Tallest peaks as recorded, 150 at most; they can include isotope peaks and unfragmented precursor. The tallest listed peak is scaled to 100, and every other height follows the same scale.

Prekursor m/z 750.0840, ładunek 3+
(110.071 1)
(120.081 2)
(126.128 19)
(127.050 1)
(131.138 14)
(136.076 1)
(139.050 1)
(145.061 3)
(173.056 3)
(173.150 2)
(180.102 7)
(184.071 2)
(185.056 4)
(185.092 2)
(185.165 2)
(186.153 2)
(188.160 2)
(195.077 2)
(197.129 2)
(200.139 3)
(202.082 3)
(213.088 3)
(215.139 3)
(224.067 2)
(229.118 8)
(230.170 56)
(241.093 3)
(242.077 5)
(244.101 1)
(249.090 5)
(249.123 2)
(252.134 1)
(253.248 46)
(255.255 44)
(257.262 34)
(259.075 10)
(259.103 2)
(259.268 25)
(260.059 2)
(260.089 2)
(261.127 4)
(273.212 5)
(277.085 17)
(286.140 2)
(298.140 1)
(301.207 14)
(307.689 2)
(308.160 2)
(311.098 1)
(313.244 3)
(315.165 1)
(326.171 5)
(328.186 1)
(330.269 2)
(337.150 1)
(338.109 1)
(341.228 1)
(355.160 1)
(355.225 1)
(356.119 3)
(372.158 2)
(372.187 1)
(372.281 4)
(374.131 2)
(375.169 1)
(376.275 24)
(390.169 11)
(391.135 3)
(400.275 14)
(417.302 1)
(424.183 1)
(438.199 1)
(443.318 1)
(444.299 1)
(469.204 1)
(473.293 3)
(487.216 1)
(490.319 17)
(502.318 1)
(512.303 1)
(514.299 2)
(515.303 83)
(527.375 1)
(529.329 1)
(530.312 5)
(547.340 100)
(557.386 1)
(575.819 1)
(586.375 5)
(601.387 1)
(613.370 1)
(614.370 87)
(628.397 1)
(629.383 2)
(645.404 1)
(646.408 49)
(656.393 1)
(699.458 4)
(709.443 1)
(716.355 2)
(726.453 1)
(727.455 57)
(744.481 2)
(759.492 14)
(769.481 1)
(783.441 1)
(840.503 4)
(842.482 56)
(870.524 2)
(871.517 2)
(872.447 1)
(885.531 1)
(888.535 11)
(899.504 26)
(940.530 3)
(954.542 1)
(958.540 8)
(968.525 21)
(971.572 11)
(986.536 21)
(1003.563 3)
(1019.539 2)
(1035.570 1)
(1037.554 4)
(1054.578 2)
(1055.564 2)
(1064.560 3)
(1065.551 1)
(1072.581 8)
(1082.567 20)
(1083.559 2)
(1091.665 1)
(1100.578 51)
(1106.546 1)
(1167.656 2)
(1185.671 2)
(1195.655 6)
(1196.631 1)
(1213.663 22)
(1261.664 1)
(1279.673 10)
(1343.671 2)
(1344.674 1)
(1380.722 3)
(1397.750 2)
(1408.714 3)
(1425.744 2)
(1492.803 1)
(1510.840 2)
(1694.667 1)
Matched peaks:
ion	m/z
y1+	376.275
y2+	490.319
y3+	547.340
y4+	646.408
y5+	759.492
y6+	888.535
y7+	1035.570
b1+	301.207
b2+	400.275
b3+	515.303
b4+	614.370
b5+	727.455
b6+	842.482
b7+	899.504
b8+	986.536
b9+	1100.578
b10+	1213.663
y2-NH3+	473.293
y3-H2O+	529.329
y3-NH3+	530.312
y4-H2O+	628.397
y4-NH3+	629.383
y6-H2O+	870.524
y7-CH4SO+	971.572
b5-H2O+	709.443
b8-H2O+	968.525
b9-H2O+	1082.567
b10-H2O+	1195.655
b10-NH3+	1196.631
b11-NH3+	1343.671
b12-CH4SO+	1425.744
a1+	273.212
a2+	372.281
a4+	586.375
a5+	699.458
a8+	958.540
a9+	1072.581
a10+	1185.671
internal GS-H2O	127.050
internal GS	145.061
internal DG	173.056
internal SN-H2O	184.071
internal SN	202.082
internal LD	229.118
internal GSN-H2O	241.093
internal DGS-H2O	242.077
internal M(ox)E-CO	249.090
internal M(ox)E-H2O	259.075
internal GSN	259.103
internal DGS	260.089
internal IM(ox)	261.127
internal M(ox)E	277.085
internal LDG	286.140
internal SNI	315.165
internal DVL	328.186
internal IM(ox)E-H2O	372.158
internal GSNI	372.187
internal DGSN	374.131
internal NIM(ox)	375.169
internal IM(ox)E	390.169
cleaved tag	230.170
reporter ion	126.128
reporter ion	131.138
b11-NH3+ isotope	1344.674
Sequence: (tmt)-AVDVLDGSNIM(ox)ELVGNK(tmt)
Confidence: 99%
Competing matches: n/a
Calculated monoisotopic mass: 2247.2186 Da | Intensity explained: 75% | Taxon: Pisum sativum | Measured neutral mass: 2247.230 Da | Order taken from the database: none

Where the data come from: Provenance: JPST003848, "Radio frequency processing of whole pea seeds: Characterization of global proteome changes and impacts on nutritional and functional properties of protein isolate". The biological material was derived from Lathyrus oleraceus subsp. oleraceus. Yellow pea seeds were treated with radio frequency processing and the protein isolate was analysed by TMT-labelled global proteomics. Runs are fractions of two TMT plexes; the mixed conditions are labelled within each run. Proteins were proteolysed with trypsin. The spectra were recorded on Q Exactive.